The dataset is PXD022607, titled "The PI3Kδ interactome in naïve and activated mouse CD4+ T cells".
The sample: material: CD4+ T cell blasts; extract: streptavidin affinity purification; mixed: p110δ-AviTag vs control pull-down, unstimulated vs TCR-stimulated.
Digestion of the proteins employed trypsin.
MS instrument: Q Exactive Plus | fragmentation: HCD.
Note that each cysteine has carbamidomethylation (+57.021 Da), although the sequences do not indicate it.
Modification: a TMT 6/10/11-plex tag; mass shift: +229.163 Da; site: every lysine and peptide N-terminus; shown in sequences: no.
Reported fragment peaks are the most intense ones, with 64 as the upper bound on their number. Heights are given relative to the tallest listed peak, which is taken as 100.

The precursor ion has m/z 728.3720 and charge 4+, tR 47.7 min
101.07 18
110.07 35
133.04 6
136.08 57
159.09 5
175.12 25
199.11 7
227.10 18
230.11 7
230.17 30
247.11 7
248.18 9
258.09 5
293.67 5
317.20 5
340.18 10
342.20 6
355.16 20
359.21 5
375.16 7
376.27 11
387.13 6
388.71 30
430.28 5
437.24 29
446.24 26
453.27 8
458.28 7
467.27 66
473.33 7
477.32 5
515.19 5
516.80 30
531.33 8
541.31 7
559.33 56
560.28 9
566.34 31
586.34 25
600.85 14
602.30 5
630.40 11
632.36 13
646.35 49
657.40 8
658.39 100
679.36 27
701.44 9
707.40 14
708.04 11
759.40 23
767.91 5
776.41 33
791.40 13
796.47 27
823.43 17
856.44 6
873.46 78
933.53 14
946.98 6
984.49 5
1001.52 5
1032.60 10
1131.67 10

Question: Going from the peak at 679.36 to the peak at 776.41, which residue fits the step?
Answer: The spacing comes out at 97.05. That corresponds to proline (P), residue mass 97.05.

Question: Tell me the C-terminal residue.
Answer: Arginine, written R.

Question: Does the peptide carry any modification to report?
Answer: No modifications to list.

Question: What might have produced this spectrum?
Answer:
1) EVQPLHVVCPEQYTQPPPAQAHR (prob. 99%)

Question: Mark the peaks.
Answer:
175.12 → y1
679.36 → y6
340.18 → y6^2+
776.41 → y7
388.71 → y7^2+
873.46 → y8
437.24 → y8^2+
1001.52 → y9
359.21 → b1
458.28 → b2
586.34 → b3
796.47 → b5
933.53 → b6
467.27 → b6^2+
1032.60 → b7
516.80 → b7^2+
1131.67 → b8
566.34 → b8^2+
646.35 → b9^2+
759.40 → b11^2+
823.43 → b12^2+
856.44 → y8-NH3
984.49 → y9-NH3
946.98 → b14-NH3^2+
430.28 → a2
199.11 → internal PE-CO
227.10 → internal PE
230.11 → internal TQ
258.09 → internal CP
355.16 → internal PEQ
387.13 → internal CPE
515.19 → internal CPEQ
602.30 → internal PPAQAH
101.07 → imm. Q
110.07 → imm. H
133.04 → imm. C(cam)
136.08 → imm. Y
230.17 → whole tag

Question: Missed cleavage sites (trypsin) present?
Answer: Missed cleavages: none.